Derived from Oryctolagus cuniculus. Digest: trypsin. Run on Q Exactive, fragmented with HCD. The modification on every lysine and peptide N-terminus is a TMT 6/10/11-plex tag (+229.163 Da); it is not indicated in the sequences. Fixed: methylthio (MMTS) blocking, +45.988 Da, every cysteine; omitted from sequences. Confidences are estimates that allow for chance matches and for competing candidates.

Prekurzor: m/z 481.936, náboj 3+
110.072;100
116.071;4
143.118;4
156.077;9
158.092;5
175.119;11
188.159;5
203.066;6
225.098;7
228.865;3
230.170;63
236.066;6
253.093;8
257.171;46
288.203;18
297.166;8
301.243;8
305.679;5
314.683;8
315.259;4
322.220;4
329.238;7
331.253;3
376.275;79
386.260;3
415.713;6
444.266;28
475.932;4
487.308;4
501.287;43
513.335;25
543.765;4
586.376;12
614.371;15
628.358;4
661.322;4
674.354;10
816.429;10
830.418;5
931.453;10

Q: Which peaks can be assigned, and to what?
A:
| m/z | ion |
|---|---|
| 376.28 | y1 |
| 513.34 | y2 |
| 257.17 | y2^2 |
| 628.36 | y3 |
| 314.68 | y3^2 |
| 830.42 | y5 |
| 415.71 | y5^2 |
| 329.24 | b1 |
| 444.27 | b2 |
| 501.29 | b3 |
| 614.37 | b4 |
| 816.43 | b6 |
| 931.45 | b7 |
| 305.68 | y3-H2O^2 |
| 301.24 | a1 |
| 586.38 | a4 |
| 475.93 | prec-H2O^3 |
| 203.07 | int. SD |
| 225.10 | int. DH-CO |
| 253.09 | int. DH |
| 110.07 | immonium H |
| 230.17 | cleaved tag |

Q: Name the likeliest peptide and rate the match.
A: VDGLSDDHK
ID confidence: 99%

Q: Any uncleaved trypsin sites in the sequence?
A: Zero.

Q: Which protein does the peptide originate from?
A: Ras-related GTP-binding protein (RRAGD, A0A5F9D2F6), residues 194 to 202; the same sequence is also encoded elsewhere (other genes: 1).

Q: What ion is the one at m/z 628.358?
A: m/z 628.358 is due to y3, that is, the last 3 residues (DHK), charge 1+.